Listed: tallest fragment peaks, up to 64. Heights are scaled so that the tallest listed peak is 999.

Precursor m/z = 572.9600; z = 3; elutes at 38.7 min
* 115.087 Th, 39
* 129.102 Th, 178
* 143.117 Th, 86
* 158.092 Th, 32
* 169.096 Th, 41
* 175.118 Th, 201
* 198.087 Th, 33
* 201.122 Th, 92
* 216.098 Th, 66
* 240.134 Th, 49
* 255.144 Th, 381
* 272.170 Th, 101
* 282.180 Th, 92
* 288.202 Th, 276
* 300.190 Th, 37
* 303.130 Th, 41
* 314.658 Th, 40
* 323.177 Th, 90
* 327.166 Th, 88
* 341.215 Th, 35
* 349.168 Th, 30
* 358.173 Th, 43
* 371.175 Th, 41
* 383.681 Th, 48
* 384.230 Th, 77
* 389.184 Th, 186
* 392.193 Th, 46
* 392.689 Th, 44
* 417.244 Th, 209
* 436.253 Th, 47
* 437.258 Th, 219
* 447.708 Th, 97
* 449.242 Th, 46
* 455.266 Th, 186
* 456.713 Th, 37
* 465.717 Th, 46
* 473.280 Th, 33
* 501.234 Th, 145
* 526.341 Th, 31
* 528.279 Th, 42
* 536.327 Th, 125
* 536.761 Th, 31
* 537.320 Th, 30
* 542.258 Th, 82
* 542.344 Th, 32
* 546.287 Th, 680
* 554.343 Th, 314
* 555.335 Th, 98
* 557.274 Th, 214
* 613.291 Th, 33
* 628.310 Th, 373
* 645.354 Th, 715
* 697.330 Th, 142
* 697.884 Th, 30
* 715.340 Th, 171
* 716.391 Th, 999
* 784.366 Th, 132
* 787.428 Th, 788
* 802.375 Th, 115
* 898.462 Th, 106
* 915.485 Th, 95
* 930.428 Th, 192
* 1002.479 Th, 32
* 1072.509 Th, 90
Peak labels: 158.092 -> y1-17 | 169.096 -> int. PA | 175.118 -> y1 | 198.087 -> int. SQ-18 | 216.098 -> int. SQ | 240.134 -> int. PAA | 288.202 -> y2 | 303.130 -> int. SSQ | 314.658 -> b6^2 | 323.177 -> y5^2 | 327.166 -> int. PAAS | 349.168 -> b7-18^2 | 358.173 -> b7^2 | 371.175 -> b3-18 | 389.184 -> b3 | 392.689 -> b8-18^2 | 417.244 -> y3 | 449.242 -> y8-18^2 | 456.713 -> b9-18^2 | 465.717 -> b9^2 | 501.234 -> b10^2 | 528.279 -> y4-18 | 536.761 -> b11^2 | 542.258 -> int. PAASSQ | 546.287 -> y4 | 557.274 -> b5 | 628.310 -> b6 | 645.354 -> y5 | 697.330 -> b7-18 | 715.340 -> b7 | 716.391 -> y6 | 784.366 -> b8-18 | 787.428 -> y7 | 802.375 -> b8 | 898.462 -> y8-17 | 915.485 -> y8 | 930.428 -> b9 | 1072.509 -> b11
ID: KMEPAASSQAAVEELR
Confidence: probable, 90%
Competing matches: -
Formula: C71H121N21O26S
Error: +4.0 ppm
Organism: Homo sapiens
Precursor neutral mass: 1715.858 Da

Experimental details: Source species: Homo sapiens. Fragmented using HCD.